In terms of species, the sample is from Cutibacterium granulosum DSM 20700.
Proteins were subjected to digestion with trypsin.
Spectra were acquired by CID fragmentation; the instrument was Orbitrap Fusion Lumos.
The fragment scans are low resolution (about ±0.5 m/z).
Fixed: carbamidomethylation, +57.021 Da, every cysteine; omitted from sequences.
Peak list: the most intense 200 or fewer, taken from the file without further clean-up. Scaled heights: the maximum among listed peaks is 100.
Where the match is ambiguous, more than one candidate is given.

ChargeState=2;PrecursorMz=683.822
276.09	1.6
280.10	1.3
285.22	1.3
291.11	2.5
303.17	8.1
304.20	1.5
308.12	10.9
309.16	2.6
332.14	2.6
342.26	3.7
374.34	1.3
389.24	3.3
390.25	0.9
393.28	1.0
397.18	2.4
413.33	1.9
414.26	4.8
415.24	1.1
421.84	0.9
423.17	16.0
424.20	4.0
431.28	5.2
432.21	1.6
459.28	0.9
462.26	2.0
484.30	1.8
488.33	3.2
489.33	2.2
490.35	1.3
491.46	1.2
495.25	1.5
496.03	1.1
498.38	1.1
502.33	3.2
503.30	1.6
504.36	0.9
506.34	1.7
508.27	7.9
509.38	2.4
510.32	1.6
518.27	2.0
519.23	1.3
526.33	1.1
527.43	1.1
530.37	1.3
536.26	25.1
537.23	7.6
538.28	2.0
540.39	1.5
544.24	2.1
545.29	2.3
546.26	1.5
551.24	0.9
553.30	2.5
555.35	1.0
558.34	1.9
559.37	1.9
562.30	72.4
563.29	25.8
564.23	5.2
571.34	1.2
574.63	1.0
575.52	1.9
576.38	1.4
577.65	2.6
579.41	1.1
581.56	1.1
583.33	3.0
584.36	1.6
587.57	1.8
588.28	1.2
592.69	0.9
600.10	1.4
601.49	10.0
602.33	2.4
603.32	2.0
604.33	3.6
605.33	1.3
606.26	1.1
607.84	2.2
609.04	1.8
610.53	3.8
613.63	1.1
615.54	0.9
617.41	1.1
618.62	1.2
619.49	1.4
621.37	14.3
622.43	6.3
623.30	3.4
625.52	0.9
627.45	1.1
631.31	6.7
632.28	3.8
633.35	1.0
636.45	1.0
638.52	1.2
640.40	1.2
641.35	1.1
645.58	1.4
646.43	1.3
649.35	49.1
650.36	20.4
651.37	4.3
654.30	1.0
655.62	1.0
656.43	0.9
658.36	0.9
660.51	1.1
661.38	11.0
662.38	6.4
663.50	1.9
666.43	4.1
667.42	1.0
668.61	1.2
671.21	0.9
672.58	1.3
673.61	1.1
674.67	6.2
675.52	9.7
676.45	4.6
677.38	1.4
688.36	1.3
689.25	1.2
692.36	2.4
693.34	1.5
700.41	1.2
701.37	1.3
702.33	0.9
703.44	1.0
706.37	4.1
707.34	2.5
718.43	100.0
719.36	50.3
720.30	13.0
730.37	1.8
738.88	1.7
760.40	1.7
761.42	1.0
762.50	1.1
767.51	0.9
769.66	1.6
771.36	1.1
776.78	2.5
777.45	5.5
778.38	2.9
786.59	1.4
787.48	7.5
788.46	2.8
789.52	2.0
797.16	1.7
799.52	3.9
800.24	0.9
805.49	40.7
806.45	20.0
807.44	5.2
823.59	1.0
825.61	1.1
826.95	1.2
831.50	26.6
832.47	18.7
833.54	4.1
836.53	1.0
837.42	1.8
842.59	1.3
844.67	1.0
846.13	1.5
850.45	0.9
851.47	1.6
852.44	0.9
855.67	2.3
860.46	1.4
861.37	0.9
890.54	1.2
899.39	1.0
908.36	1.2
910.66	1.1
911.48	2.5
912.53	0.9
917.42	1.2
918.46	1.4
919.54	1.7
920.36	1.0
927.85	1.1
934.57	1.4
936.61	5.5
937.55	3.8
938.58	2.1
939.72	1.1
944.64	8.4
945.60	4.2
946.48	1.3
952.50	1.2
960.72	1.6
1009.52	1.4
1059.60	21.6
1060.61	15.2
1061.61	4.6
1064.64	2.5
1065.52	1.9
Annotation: 303.17 (y2), 308.12 (b2), 414.26 (y3-NH3), 415.24 (y3-NH3+i), 423.17 (b3), 424.20 (b3+i), 431.28 (y3), 432.21 (y3+i), 508.27 (a4), 536.26 (b4), 537.23 (b4+i), 545.29 (y4-NH3), 562.30 (y4), 563.29 (y4+i), 601.49 (b10(2+) or y10-H2O(2+)), 621.37 (a5), 631.31 (b5-H2O), 649.35 (b5), 650.36 (b5+i), 661.38 (y5), 706.37 (b6), 718.43 (y6), 719.36 (y6+i), 777.45 (a7), 787.48 (b7-H2O), 788.46 (b7-H2O+i), 805.49 (b7), 806.45 (b7+i), 831.50 (y7), 936.61 (b8), 937.55 (b8+i), 944.64 (y8), 945.60 (y8+i), 1059.60 (y9), 1060.61 (y9+i), 1064.64 (b9), 1065.52 (b9+i)
Assignment: FCDLIGVMQHF
Conf.: confident, 99%
Calculated monoisotopic mass: 1365.6210 Da
Intensity explained: 66%
Protein: Glutamine synthetase (H641_07422, U1F9V5)
Organism: Cutibacterium granulosum
Residues the ladder does not order: F1-C2, H10-F11